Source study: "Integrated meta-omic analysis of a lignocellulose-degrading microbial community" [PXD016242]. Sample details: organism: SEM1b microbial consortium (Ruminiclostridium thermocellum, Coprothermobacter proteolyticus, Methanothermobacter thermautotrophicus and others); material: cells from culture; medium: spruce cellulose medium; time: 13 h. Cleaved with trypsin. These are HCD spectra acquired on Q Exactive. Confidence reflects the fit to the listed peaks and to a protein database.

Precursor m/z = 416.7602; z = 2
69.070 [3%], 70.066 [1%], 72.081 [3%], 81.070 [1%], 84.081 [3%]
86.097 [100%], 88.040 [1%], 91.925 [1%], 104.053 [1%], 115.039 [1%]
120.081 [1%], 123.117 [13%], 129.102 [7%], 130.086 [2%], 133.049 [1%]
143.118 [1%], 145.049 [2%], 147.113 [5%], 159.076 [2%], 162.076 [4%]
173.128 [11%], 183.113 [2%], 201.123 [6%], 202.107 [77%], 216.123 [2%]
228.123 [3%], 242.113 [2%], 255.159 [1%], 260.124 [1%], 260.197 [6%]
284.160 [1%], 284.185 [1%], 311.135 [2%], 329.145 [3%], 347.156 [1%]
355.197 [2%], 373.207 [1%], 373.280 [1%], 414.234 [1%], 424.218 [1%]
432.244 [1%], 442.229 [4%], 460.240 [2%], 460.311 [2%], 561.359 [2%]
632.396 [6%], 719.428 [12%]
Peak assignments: imm(K-NH3) 84.081 | imm(L/I) 86.097 | y1-H2O 129.102 | y1-NH3 130.086 | y1 147.113 | int(SA) 159.076 | a2 173.128 | b2-H2O 183.113 | b2 201.123 | int(SAT-H2O) 242.113 | int(SAT) 260.124 | y2 260.197 | int(SATS) 347.156 | b4-H2O 355.197 | b4 373.207 | y3 373.280 | a5 432.244 | b5-H2O 442.229 | b5 460.240 | y4 460.311 | y5 561.359 | y6 632.396 | y7 719.428
Best hit: ISATSILK (high, 99%)
Intensity explained: 59%; Residues whose order the peaks leave open: none